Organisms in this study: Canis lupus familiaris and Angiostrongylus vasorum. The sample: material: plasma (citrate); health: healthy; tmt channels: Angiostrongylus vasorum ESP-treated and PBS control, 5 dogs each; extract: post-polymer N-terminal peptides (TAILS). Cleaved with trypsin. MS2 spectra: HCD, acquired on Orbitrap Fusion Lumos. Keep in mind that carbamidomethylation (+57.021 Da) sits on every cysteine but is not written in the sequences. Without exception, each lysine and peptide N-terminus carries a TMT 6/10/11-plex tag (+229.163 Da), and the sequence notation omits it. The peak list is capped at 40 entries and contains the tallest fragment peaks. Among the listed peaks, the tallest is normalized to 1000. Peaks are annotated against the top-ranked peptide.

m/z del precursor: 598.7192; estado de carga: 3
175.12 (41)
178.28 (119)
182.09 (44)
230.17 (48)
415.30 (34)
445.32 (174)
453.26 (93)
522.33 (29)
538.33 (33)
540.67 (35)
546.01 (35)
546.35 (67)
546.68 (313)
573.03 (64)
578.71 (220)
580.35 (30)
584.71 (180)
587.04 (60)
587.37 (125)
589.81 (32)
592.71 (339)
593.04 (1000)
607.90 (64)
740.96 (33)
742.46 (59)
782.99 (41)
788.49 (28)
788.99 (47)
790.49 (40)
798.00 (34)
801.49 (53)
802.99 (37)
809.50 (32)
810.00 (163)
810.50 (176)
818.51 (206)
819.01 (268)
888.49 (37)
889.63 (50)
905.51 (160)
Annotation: y1 (175.12), y3 (889.63), y3^2 (445.32), y6^2 (607.90), b3 (580.35), b6 (905.51), b6^2 (453.26), b6-17 (888.49), precursor-18^3 (592.71), precursor-17^3 (593.04), cleaved tag (230.17)
First choice: GHRPLDKKR 0.90
Modifications: only the fixed ones
Chemical formula: C71[13C]12H143N22[15N]3O18
Calculated monoisotopic mass: 1793.1357 Da
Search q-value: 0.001
Measured neutral mass: 1793.136 Da
Residues whose order the peaks leave open: G1-R3, P4-D6